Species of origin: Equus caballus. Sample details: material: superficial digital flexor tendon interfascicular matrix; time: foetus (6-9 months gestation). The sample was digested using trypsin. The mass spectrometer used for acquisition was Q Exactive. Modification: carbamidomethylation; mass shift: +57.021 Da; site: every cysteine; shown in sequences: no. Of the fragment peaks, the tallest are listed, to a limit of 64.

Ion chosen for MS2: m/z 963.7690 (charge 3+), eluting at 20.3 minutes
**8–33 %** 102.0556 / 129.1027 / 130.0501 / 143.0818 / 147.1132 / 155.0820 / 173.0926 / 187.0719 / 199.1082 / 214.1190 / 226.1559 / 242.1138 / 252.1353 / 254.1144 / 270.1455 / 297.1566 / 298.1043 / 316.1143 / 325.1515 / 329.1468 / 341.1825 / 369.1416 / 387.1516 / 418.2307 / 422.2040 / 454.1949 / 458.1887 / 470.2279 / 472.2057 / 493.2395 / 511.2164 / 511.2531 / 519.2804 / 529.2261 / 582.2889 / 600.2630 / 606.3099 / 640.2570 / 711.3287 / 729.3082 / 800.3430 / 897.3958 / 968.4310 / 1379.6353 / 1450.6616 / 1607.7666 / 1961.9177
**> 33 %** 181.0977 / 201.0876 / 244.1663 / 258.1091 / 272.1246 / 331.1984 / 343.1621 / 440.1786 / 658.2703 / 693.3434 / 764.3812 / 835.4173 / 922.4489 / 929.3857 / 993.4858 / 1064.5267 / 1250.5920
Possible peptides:
1. EAAAEGEAAEPGSPTAAEGEAASAASSTSSPK, 0.99
Precursor error: +1.9 ppm
Matched intensity: 84%
Protein match: Myristoylated alanine-rich C-kinase substrate (MARCKS, A0A3Q2I5K2)
Neutral mass: 2888.285 Da
Stretches of unproven order: E1-A2, P11-A16, G19-E20
Peaks accounted for:
a1 102.0556
y1-H2O 129.1027
internal AA 143.0818
y1 147.1132
internal PG 155.0820
a2 173.0926
internal PT-H2O 181.0977
internal EG 187.0719
internal PT 199.1082
b2 201.0876
internal AAA 214.1190
y2-H2O 226.1559
internal PGS 242.1138
y2 244.1663
internal PTA-H2O 252.1353
b3-H2O 254.1144
internal AEG 258.1091
internal PTA 270.1455
b3 272.1246
internal EGE-H2O 298.1043
internal EGE 316.1143
b4-H2O 325.1515
internal AAEG 329.1468
y3 331.1984
internal PTAA 341.1825
b4 343.1621
internal AEGE 387.1516
y4 418.2307
b5-H2O 454.1949
internal PTAAE 470.2279
b5 472.2057
b6-H2O 511.2164
internal PGSPTA 511.2531
y5 519.2804
b6 529.2261
y6 606.3099
b7-H2O 640.2570
b7 658.2703
y7 693.3434
b8 729.3082
y8 764.3812
b9 800.3430
y9 835.4173
y10 922.4489
b10 929.3857
y11 993.4858
y12 1064.5267
y14 1250.5920
y15 1379.6353
y16 1450.6616